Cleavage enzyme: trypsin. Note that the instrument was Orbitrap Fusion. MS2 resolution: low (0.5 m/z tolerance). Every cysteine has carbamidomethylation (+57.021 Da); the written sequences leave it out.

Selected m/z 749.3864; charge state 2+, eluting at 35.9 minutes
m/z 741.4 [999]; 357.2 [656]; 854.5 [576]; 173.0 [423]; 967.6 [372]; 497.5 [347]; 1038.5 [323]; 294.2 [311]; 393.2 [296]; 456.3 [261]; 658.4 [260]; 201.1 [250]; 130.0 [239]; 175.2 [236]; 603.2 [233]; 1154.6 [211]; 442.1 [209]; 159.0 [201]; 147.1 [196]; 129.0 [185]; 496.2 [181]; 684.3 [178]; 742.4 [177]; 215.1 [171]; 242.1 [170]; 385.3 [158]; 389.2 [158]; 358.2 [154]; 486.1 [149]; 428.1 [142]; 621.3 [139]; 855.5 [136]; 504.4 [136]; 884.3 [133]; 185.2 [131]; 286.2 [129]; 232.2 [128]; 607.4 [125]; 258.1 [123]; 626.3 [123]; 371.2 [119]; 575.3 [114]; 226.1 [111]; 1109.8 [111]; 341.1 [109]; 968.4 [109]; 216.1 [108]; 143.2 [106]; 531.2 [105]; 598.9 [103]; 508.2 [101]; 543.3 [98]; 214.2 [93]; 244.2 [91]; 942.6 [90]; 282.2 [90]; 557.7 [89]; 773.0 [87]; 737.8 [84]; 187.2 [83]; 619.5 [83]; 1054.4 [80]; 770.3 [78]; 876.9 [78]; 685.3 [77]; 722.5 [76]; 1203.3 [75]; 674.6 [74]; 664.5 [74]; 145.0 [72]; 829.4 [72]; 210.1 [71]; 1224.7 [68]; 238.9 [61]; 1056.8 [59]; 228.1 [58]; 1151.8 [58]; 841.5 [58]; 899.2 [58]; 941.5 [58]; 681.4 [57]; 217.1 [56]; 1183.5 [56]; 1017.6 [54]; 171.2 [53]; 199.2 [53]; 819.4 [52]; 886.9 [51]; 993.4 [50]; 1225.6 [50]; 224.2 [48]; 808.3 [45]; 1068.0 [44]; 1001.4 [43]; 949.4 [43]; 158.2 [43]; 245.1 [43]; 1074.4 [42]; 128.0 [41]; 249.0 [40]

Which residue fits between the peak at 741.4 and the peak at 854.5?
The gap is 113.1, which matches leucine or isoleucine (L/I), residue mass 113.1.

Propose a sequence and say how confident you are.
ATTDAALLGTAEAHR
Chance of being right: 99%

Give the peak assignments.
ion	m/z
y1	175.2
y6	684.3
y7	741.4
y8	854.5
y9	967.6
y10	1038.5
y11	1109.8
y12	1224.7
b2	173.0
b4	389.2
b6	531.2
y1-NH3	158.2
y2-H2O	294.2
b7-H2O	626.3
a2	145.0
b4-H2O or y7++	371.2
y6 M+1	685.3
y7 M+1	742.4
y8 M+1	855.5
y12 M+1	1225.6